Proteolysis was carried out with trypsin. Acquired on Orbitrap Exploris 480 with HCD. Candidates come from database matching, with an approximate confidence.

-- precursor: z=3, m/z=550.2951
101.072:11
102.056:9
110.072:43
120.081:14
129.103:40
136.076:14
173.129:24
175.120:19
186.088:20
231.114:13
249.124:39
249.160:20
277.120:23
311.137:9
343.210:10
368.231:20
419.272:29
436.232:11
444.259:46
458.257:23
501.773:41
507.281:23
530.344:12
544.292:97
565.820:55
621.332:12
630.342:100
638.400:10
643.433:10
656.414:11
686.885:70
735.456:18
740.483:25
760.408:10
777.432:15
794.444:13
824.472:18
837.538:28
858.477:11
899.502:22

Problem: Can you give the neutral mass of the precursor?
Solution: The neutral mass is 1647.863 Da, from (m/z − 1.00728) × 3.

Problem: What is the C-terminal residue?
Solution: That is arginine (R).

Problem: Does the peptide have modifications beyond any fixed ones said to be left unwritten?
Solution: Modifications to report: none.

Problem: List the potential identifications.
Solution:
#1 EFIEKDLGSEGLRR | 0.99

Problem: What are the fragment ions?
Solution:
- 175.120: y1
- 444.259: y8²⁺
- 501.773: y9²⁺
- 565.820: y10²⁺
- 630.342: y11²⁺
- 686.885: y12²⁺
- 458.257: y12³⁺
- 507.281: y13³⁺
- 277.120: b2
- 621.332: y11-H2O²⁺
- 102.056: a1
- 249.124: a2
- 544.292: precursor-H2O³⁺
- 120.081: imm(F)
Likely also present: ANLHILDHPLIQHK/3 at m/z 550.32, with b2 186.088, b4 436.232, y5 638.400, y6 735.456, b7 777.432